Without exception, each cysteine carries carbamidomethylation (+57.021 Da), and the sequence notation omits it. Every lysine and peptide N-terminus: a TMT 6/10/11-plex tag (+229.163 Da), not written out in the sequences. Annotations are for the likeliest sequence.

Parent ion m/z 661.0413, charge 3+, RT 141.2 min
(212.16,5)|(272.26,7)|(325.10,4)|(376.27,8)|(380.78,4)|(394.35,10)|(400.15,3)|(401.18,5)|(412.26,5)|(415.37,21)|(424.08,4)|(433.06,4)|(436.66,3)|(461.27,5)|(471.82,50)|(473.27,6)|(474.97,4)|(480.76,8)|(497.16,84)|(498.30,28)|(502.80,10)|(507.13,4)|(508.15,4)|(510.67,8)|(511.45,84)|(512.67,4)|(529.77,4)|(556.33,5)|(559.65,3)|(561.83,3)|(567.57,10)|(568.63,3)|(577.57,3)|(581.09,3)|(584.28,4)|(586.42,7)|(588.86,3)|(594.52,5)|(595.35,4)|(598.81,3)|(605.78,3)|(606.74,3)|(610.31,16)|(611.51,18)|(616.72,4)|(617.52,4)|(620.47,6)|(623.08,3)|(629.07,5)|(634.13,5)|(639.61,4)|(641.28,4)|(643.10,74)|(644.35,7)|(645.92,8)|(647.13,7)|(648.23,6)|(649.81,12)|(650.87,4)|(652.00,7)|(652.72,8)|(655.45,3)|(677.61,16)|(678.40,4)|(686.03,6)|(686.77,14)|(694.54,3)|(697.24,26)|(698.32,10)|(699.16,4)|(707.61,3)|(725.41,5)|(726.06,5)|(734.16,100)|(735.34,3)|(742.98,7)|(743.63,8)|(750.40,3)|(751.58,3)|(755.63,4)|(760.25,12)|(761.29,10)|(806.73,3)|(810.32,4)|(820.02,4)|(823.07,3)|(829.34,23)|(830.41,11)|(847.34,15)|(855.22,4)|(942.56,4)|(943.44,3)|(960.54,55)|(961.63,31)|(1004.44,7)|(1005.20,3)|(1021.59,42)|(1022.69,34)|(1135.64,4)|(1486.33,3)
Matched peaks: 400.15 (y(3) +QPR); 497.16 (y(4) +P); 610.31 (y(5) +L); 697.24 (y(6) +S); 810.32 (y(7) +L); 1021.59 (y(9) +PN); 511.45 (y(9)^2); 567.57 (y(10)^2 +L); 611.51 (y(11)^2 +S); 461.27 (b(3) +SGS); 760.25 (b(5) +WL); 847.34 (b(6) +S); 960.54 (b(7) +L); 480.76 (b(7)^2); 643.10 (b(10)^2 +PNL); 686.77 (b(11)^2 +S); 829.34 (b(6)-H2O); 677.61 (b(11)-H2O^2); 734.16 (b(12)-H2O^2); 498.30 (y(4) 13C); 698.32 (y(6) 13C); 830.41 (b(6)-H2O 13C); 961.63 (b(7) 13C); 1022.69 (y(9) 13C)
Call: SGSWLSLPNLSLPQPR, confident, 99%
Mods: only the fixed ones; Molecular formula: C87[13C]4H146N23[15N]O25; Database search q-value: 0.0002; Source protein: Tyrosine-protein kinase ephrin type A/B receptor-like domain-containing protein (PAPYR_10090, A0ABQ8U6M8); Taxon: Paratrimastix pyriformis; Observed mass: 1980.102 Da; Order taken from the database: S1-S3, W4-L5, P8-N9, Q14-R16

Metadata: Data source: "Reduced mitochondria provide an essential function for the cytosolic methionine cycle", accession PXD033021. Organism of origin: Paratrimastix pyriformis. Proteolysis was carried out with trypsin. Peptides were fragmented with CID and the spectra were recorded on Orbitrap Fusion. Fragment m/z values are accurate only to about 0.5.